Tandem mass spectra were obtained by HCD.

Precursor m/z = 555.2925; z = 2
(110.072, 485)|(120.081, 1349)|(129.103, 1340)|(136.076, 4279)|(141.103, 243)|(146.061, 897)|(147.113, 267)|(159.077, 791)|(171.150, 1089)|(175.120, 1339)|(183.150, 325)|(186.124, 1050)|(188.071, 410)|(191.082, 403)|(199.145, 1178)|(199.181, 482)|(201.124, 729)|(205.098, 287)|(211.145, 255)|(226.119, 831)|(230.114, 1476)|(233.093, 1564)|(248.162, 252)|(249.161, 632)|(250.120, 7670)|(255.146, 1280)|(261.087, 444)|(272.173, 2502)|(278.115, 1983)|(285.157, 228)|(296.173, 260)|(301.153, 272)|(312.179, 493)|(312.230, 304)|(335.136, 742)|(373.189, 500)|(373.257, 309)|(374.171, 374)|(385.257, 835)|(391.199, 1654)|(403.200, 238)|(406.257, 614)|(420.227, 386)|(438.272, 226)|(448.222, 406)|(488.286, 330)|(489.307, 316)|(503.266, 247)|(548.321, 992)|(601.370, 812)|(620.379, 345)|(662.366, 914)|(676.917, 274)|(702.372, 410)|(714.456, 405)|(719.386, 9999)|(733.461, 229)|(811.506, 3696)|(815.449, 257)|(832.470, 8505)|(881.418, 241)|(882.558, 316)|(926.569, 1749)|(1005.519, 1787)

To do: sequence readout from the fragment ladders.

With m/z 555.2925 and charge 2+, the precursor has a neutral mass of 1108.570 Da.

Take water plus a proton (19.018) as the start and read the y series from the C-terminus:
y1 175.120: +156.102 = R
y2 272.173: +97.053 = P
y3 385.257: +113.084 = L/I
y4 548.321: +163.064 = Y
y5 662.366: +114.045 = N
y6 719.386: +57.020 = G
y7 832.470: +113.084 = L/I
From the end of the y ladder to the whole peptide (MH+): 277.11 = a gap that may be N + Y (this step gives no order)

The b series is read from the N-terminus and starts from a proton (1.007):
b2 278.115: +277.108 = a gap that may be N + Y (this step gives no order)
b3 391.199: +113.084 = L/I
b4 448.222: +57.023 = G

These steps get as far as [277.108 Da]LGNYLPR, leaving the gaps open. Leu and Ile weigh the same, so both are written L.

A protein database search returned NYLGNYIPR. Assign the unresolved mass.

Gap 277.108 -> NY (277.106)
Whole peptide: calculated 1108.567 Da, measured 1108.570.

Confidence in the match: almost certain, 99%
Peak assignments: 175.120 y1 +R; 272.173 y2 +P; 385.257 y3 +I; 548.321 y4 +Y; 662.366 y5 +N; 719.386 y6 +G; 832.470 y7 +L; 278.115 b2 +NY; 391.199 b3 +L; 448.222 b4 +G; 255.146 y2-NH3; 815.449 y7-NH3; 261.087 b2-NH3; 373.189 b3-H2O; 374.171 b3-NH3; 250.120 a2; 420.227 a4; 183.150 internal IP-CO; 211.145 internal IP; 285.157 internal LGN; 335.136 internal GNY; 136.076 Y immonium